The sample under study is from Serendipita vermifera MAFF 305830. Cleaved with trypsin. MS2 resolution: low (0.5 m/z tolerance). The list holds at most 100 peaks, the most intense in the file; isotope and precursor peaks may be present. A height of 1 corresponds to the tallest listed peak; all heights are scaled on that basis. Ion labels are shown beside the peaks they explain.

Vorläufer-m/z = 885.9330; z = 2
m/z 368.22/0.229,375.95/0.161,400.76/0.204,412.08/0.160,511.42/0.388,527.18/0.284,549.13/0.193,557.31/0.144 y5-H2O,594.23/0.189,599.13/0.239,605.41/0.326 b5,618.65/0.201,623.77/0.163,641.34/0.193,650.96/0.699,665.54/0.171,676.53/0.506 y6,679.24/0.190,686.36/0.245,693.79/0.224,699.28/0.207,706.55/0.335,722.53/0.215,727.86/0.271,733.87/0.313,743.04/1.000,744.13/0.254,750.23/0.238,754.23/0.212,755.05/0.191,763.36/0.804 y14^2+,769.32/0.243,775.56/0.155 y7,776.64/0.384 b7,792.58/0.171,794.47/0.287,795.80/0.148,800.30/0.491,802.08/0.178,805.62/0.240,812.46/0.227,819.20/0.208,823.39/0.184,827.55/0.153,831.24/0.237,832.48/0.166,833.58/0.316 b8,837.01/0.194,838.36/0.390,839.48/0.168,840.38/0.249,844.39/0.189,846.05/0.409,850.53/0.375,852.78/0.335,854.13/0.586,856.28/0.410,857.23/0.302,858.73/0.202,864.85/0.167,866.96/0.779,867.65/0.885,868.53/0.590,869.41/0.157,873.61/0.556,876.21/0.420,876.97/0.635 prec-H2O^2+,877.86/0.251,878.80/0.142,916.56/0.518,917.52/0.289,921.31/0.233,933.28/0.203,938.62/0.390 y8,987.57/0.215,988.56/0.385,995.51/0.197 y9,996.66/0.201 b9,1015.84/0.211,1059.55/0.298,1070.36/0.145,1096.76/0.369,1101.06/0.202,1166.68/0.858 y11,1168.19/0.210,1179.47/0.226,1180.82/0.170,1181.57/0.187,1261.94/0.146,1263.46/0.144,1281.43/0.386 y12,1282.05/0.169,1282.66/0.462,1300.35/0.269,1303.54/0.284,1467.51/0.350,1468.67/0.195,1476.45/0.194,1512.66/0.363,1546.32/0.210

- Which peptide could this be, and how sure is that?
  VFDKDGNGYVTADELK
How sure: 0.99

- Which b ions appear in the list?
  b5, b7, b8 and b9.

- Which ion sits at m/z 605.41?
  m/z 605.41 is assigned as b5, that is, the first 5 residues (VFDKD), charge 1+.